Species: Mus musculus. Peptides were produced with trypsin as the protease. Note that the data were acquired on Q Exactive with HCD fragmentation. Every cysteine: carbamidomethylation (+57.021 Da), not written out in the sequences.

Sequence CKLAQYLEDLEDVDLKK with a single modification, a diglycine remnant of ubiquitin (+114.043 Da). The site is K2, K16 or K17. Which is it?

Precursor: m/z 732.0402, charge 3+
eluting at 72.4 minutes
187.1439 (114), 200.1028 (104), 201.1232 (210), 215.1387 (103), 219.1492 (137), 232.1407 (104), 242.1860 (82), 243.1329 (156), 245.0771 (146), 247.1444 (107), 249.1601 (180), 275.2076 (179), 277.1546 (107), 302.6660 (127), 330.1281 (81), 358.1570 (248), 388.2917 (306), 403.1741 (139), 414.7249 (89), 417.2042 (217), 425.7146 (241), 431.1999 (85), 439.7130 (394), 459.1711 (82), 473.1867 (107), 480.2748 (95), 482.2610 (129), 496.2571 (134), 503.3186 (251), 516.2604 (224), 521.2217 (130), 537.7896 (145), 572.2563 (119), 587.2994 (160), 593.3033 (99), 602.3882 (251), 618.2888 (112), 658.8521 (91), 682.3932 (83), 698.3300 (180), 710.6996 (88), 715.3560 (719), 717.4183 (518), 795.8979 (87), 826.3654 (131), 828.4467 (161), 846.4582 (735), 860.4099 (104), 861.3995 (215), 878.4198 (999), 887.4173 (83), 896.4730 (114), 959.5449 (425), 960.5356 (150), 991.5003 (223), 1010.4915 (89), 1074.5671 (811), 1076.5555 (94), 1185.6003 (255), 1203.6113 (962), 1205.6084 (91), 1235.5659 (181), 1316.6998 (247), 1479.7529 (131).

Result: site K2, CK[+114.0429]LAQYLEDLEDVDLKK. The evidence from b6 at 878.4198, y9 at 1074.5671 and y10 at 1203.6113 fits K2 and not K16. The fragment evidence, b6 at 878.4198, y9 at 1074.5671 and y10 at 1203.6113, agrees with K2 but not with K17.

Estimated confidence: firm
What each peak is:
* 878.42 = b6
* 1203.61 = y10
* 1074.57 = y9
* 846.46 = y7
* 715.36 = b5
* 717.42 = y6
* 959.54 = y8
* 439.71 = b6++
* 388.29 = y3
* 1185.60 = y10-H2O
* 503.32 = y4
* 602.39 = y5
* 1316.70 = y11
* 516.26 = b3
* 991.50 = b7
* 861.40 = b6-NH3
* 1235.57 = b9
* 249.16 = YL-CO internal
* 698.33 = b5-NH3
* 275.21 = y2
* 828.45 = y7-H2O
* 587.30 = b4
* 243.13 = LE internal
* 245.08 = ED internal
* 537.79 = y9++
* 403.17 = b2
* 496.26 = b7++
* 1479.75 = y12
* 521.22 = YLED internal
* 896.47 = y15++
* 618.29 = b9++
* 473.19 = DLED internal
* 277.15 = YL internal
* 200.10 = AQ internal
* 860.41 = b6-H2O
* 215.14 = LE-CO internal
* 593.30 = y10-H2O++
* 480.27 = y8++
* 658.85 = y11++
* 414.72 = y7-H2O++
* 795.90 = y13-NH3++
* 431.20 = b6-NH3++
* 242.19 = LK internal
* 459.17 = EDVD internal
* 330.13 = DVD internal